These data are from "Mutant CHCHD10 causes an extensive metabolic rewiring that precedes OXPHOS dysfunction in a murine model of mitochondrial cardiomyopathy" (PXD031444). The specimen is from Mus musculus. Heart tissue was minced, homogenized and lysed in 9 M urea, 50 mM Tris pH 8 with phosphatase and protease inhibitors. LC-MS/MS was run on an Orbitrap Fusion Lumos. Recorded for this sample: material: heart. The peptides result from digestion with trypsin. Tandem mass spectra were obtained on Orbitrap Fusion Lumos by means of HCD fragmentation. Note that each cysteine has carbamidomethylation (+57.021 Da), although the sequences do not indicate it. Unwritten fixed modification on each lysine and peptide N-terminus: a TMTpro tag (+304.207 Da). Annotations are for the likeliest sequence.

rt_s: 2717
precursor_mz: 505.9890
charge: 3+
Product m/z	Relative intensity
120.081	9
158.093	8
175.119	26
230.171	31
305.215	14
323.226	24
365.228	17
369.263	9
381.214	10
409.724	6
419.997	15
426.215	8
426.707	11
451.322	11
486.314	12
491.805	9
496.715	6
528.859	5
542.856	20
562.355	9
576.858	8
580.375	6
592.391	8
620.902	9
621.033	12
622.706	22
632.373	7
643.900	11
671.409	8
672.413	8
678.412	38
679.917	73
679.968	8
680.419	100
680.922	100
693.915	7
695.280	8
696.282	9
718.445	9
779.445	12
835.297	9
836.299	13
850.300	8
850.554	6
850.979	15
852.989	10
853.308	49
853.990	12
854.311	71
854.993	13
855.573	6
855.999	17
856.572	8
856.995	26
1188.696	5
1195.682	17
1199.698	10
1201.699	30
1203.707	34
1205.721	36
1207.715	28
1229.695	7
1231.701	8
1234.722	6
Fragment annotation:
y1	175.119
y6	632.373
y7	779.445
b1++	369.263
b3++	486.314
b4++	542.856
b5++	592.391
b6++	620.902
y1-NH3	158.093
F immonium	120.081
intact tag	305.215
Possible identities:
#1 KFSIVGTR: probable
Modifications: only the fixed ones; Calculated monoisotopic mass: 1514.9430 Da; Mass error: +1.4 ppm; Matched intensity: 12%; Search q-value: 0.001; Protein's organism: Mus musculus